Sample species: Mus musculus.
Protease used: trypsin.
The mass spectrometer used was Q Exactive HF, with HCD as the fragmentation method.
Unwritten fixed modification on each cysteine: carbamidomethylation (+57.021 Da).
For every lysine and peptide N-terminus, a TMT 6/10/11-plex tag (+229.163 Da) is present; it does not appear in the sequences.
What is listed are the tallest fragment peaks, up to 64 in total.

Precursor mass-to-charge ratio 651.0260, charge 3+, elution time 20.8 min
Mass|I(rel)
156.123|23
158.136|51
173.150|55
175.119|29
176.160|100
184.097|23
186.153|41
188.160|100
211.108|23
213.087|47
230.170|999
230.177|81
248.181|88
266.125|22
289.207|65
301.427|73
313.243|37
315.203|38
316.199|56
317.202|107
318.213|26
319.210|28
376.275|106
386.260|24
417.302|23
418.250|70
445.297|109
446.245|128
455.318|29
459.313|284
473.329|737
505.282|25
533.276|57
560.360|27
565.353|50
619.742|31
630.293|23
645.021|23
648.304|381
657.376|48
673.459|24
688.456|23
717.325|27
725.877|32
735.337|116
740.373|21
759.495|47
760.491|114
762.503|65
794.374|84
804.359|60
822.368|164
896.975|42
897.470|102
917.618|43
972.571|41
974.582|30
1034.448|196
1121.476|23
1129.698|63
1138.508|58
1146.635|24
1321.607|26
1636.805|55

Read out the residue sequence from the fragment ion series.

The precursor is at m/z 651.0260, its charge is 3+, and its neutral mass is 1950.056 Da.

y series from the C-terminal end, starting value H2O + H+ (19.018):
y1 376.275: +357.257 = K(+229.16)
y2 473.329: +97.054 = P
y4 917.618: +444.289 = a gap that may be K(+229.16) + S (this step gives no order)
y6 1129.698: +212.080 = a gap that may be D + P (this step gives no order)
Subtract the last y ion from the whole peptide (MH+): 821.37 = an unread stretch

b ions read from the N-terminal end; the starting point is a proton (1.007):
b1 317.202: +316.195 = S with the terminal +229.16
b2 446.245: +129.043 = E
b3 533.276: +87.031 = S
b4 648.304: +115.028 = D
b5 735.337: +87.033 = S
b6 822.368: +87.031 = S
b8 1034.448: +212.080 = a gap that may be D + P (this step gives no order)
b9 1121.476: +87.028 = S
MH+ minus water minus the last b ion: 811.58 = an unread stretch

Across the two ladders, b 1121.476 to the complement of y 473.329: 357.27 = K(+229.16)

Putting the steps together: SESDSS(212.080 Da)SKPK. This is not a full sequence.

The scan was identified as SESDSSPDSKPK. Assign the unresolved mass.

- PD: calculated 212.080, observed 212.080
Whole peptide: calculated 1950.051 Da, measured 1950.056.

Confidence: high
Peak labels:
| m/z | ion |
|---|---|
| 230.17 | intact tag |
| 473.33 | y2 |
| 648.30 | b4 |
| 459.31 | y4++ |
| 1034.45 | b8 |
| 822.37 | b6 |
| 446.25 | b2 |
| 735.34 | b5 |
| 445.30 | int(SK) |
| 317.20 | b1 |
| 376.28 | y1 |
| 794.37 | a6 |
| 418.25 | a2 |
| 289.21 | a1 |
| 1129.70 | y6 |
| 804.36 | b6-H2O |
| 533.28 | b3 |
| 565.35 | y6++ |
| 657.38 | int(PDSK) |
| 213.09 | int(PD) |
| 917.62 | y4 |
| 455.32 | y2-H2O |
| 717.33 | b5-H2O |
| 505.28 | a3 |
| 417.30 | int(SK-CO) |
| 630.29 | b4-H2O |
| 645.02 | precursor-H2O+++ |
| 1121.48 | b9 |